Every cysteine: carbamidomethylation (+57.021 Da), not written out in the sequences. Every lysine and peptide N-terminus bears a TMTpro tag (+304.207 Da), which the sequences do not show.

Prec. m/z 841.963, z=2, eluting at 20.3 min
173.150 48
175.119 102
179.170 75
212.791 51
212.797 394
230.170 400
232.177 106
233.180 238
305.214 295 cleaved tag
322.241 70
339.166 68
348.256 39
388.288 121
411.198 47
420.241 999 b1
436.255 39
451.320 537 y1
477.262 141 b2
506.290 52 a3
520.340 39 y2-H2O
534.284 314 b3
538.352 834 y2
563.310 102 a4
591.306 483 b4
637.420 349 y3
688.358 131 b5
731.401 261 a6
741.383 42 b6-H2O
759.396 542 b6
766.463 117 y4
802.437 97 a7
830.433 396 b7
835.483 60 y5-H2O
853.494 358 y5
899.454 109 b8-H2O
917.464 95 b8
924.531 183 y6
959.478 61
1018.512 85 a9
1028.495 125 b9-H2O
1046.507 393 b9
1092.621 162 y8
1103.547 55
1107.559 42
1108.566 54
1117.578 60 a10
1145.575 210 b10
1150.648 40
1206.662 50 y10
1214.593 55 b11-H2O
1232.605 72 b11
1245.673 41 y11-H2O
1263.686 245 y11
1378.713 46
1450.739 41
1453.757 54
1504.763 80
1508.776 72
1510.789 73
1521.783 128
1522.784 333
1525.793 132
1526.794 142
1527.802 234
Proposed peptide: DGGGPAASEVSK (firm, 99%)
Bonds covered: 11 of 11
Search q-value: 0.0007
Protein: La-related protein 7 (Larp7, Q5XI01)
Protein's organism: Rattus norvegicus
Measured neutral mass: 1681.911 Da
Order not fixed by the main ion series: none

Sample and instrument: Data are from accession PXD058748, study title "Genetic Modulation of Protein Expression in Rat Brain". The sample comes from Rattus norvegicus. Enzyme used for proteolysis: trypsin. Fragmentation by HCD; spectra measured on Orbitrap Fusion.